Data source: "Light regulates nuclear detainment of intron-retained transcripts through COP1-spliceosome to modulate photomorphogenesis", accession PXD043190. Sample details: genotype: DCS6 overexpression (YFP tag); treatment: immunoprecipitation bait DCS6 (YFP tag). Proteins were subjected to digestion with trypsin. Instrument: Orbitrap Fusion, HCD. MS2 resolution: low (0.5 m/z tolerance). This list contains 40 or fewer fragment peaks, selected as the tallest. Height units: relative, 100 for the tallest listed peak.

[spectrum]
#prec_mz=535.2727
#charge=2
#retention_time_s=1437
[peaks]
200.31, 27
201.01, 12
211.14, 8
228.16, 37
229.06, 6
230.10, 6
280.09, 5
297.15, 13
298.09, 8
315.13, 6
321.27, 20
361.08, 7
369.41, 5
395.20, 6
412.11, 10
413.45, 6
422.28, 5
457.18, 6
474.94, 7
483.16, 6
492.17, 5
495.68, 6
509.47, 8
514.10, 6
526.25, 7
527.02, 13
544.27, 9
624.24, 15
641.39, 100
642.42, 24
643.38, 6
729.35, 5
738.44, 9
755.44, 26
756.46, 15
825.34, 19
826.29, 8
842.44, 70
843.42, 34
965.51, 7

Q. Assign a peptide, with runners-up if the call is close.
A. NLSNPSARPN, probability 0.99

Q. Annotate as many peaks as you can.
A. b2-NH3 = 211.14; b2 = 228.16; y2 = 230.10; b3-H2O = 297.15; b3 = 315.13; y6 2+ = 321.27; b4-NH3 = 412.11; y4 = 457.18; y5 = 544.27; y6-NH3 = 624.24; y6 = 641.39; y6 iso1 = 642.42; y7-NH3 = 738.44; y7 = 755.44; y7 iso1 = 756.46; y8-NH3 = 825.34; y8-NH3 iso1 = 826.29; y8 = 842.44; y8 iso1 = 843.42

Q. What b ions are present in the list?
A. b2 and b3.

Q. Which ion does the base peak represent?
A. m/z 641.39 is due to y6, that is, the last 6 residues (PSARPN), charge 1+.